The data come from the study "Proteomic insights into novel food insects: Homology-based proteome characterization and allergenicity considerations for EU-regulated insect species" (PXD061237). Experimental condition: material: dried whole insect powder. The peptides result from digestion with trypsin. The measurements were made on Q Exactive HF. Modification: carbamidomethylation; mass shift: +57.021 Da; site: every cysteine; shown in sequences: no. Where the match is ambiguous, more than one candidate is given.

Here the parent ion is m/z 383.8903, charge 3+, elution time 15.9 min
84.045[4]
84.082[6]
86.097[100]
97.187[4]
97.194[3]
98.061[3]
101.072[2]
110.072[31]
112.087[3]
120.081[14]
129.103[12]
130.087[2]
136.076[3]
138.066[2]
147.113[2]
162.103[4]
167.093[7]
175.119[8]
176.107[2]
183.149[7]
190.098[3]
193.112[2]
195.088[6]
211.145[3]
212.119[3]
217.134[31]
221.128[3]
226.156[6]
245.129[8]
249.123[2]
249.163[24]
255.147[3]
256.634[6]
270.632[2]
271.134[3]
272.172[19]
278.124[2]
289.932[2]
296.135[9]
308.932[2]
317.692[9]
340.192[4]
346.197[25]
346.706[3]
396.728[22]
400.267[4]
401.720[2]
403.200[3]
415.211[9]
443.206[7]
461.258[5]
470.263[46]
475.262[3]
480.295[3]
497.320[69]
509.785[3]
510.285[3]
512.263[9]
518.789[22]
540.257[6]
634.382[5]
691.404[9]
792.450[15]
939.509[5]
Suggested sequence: IPFTGHPKPR, confident
Mods: none; Formula: C54H84N16O12; Monoisotopic mass: 1148.6455 Da; Intensity explained: 85%; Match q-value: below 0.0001
Annotated peaks:
84.082 → imm K-NH3
86.097 → imm L/I
110.072 → imm H
112.087 → imm R-NH3
120.081 → imm F
167.093 → int GH-CO
175.119 → y1
183.149 → a2
195.088 → int GH
211.145 → b2
217.134 → int PF-CO
221.128 → int FT-CO
226.156 → int PK
245.129 → int PF
249.123 → int FT
249.163 → y4++
255.147 → y2-NH3
272.172 → y2
278.124 → int TGH-H2O
296.135 → int TGH
317.692 → y5++
346.197 → y9+++
396.728 → y7++
400.267 → y3
403.200 → int PFTG
443.206 → int FTGH
461.258 → y8-H2O++
470.263 → y8++
480.295 → y4-NH3
497.320 → y4
509.785 → y9-H2O++
510.285 → y9-H2O++ isotope
518.789 → y9++
540.257 → int PFTGH
634.382 → y5
691.404 → y6
792.450 → y7
939.509 → y8